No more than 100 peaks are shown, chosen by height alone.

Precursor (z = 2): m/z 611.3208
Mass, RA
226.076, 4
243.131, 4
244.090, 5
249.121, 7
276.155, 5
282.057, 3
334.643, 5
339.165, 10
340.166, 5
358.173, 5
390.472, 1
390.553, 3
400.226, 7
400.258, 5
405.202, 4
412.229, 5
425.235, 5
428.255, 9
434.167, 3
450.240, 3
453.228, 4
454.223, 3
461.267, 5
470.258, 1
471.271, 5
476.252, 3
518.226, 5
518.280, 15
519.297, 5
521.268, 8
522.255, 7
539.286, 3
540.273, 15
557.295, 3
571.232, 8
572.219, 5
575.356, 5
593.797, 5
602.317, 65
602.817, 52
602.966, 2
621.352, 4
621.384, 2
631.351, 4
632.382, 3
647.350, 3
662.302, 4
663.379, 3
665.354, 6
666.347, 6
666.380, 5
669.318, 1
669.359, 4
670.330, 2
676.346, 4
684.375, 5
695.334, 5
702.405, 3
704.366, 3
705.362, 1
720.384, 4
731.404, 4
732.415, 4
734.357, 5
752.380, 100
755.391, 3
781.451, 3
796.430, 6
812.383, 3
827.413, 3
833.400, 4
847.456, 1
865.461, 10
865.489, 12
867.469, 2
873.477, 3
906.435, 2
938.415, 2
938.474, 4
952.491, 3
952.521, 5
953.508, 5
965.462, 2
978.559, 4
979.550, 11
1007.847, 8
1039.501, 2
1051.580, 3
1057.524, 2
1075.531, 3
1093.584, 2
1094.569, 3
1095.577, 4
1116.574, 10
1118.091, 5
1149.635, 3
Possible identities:
1. QDLISFIEEK [99%]
Modified residues: none | Formula: C55H88N12O19 | Matched intensity: 50% | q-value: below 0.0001 | Organism: Flavobacterium johnsoniae | Neutral mass: 1220.627 Da | Order not fixed by the main ion series: none
Annotated peaks: b2 = 244.09, y2 = 276.16, b3-H2O = 339.17, y3 = 405.20, b4-NH3 = 453.23, b4 = 470.26, y4 = 518.28, b5-H2O = 539.29, b5-NH3 = 540.27, b5 = 557.30, prec-H2O++ = 602.32, prec-H2O++ M+1 = 602.82, y5-H2O = 647.35, y5 = 665.35, b6 = 704.37, y6-H2O = 734.36, y6 = 752.38, y7-H2O = 847.46, y7 = 865.46, y8 = 978.56, b9-H2O = 1057.52, b9 = 1075.53, y9 = 1093.58

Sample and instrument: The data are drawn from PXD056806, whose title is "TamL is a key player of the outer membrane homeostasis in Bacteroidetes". Biological source: Flavobacterium johnsoniae. Sample details: medium: CYE medium. The sample was digested using trypsin. Data acquired on timsTOF Pro.